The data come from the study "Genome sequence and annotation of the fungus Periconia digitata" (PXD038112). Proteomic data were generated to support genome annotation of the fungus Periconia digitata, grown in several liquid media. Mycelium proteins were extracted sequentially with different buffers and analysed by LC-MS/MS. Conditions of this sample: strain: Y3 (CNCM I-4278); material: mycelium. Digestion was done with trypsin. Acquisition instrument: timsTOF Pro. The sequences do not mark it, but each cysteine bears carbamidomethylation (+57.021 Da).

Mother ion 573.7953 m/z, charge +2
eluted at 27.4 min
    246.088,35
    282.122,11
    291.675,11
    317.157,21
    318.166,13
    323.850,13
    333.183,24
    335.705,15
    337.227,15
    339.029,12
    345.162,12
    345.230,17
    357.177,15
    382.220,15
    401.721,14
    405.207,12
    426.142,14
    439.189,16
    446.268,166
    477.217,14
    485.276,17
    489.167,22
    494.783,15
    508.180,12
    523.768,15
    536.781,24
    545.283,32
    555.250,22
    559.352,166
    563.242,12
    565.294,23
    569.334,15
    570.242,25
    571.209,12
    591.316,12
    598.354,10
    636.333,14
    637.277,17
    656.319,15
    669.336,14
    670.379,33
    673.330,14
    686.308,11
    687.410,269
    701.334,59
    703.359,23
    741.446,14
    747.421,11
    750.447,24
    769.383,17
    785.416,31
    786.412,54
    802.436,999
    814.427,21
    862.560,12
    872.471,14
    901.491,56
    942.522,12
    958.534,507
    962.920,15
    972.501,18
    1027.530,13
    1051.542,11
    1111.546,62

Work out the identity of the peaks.
y(3): 333.183
y(4): 446.268
y(5): 559.352
y(6): 687.410
y(7): 802.436
y(7)++: 401.721
y(8): 901.491
y(9): 958.534
y(10)++: 545.283
b(3): 246.088
b(4): 345.162
b(7): 701.334
b(8): 814.427
b(10): 972.501
y(6)-NH3: 670.379
y(7)-NH3: 785.416
y(10)-NH3++: 536.781
b(6)-H2O: 570.242
b(6)-NH3: 571.209
a(7): 673.330
a(8): 786.412
p-NH3++: 565.294
int DQI: 357.177

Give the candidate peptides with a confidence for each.
GMGVDQIISAR (prob. 99%)

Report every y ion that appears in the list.
y3, y4, y5, y6, y7, y8, y9 and y10.

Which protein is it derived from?
FAD-binding PCMH-type domain-containing protein (PDIGIT_LOCUS3273, A0A9W4U6C0), residues 175 to 185.